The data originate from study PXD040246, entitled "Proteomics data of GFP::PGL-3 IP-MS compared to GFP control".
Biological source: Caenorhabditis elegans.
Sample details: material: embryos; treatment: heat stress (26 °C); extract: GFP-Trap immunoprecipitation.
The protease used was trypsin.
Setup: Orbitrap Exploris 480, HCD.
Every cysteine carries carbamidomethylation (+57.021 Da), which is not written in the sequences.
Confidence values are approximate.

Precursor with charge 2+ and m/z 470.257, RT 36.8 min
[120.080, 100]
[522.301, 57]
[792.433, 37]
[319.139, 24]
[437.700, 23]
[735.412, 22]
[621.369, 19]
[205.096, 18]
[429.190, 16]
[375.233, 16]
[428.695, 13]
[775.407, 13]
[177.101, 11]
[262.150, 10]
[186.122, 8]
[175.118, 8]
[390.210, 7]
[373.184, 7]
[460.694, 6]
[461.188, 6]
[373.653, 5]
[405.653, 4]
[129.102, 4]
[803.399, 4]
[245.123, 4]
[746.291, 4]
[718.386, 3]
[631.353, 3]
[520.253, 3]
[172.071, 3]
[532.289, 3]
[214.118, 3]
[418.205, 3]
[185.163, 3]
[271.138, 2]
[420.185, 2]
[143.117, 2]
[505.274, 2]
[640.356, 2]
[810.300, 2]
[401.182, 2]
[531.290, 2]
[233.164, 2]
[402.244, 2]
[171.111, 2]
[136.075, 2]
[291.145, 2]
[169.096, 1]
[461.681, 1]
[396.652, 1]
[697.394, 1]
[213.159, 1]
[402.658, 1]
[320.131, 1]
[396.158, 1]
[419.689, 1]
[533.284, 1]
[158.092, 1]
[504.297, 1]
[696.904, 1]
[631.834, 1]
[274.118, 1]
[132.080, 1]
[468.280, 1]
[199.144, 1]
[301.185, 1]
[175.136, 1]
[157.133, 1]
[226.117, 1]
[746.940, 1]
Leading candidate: FGNVFISR
Match probability: 99%
Calculated mass: 938.4974 Da
Intensity explained: 72%
Bond coverage: 7 of 7
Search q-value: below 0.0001
Organism: Caenorhabditis elegans
Measured neutral mass: 938.499 Da
Residues the ladder does not order: none
Ions assigned:
imm. F: 120.080
y1-17: 158.092
internal GN: 172.071
y1: 175.118
a2: 177.101
internal NV-28: 186.122
b2: 205.096
internal NV: 214.118
y2-17: 245.123
y2: 262.150
internal GNV: 271.138
a3: 291.145
b3: 319.139
y3: 375.233
a4: 390.210
b4-17: 401.182
b4: 418.205
y4-17: 505.274
y4: 522.301
y5: 621.369
y6-17: 718.386
y6: 735.412
y7-17: 775.407
y7: 792.433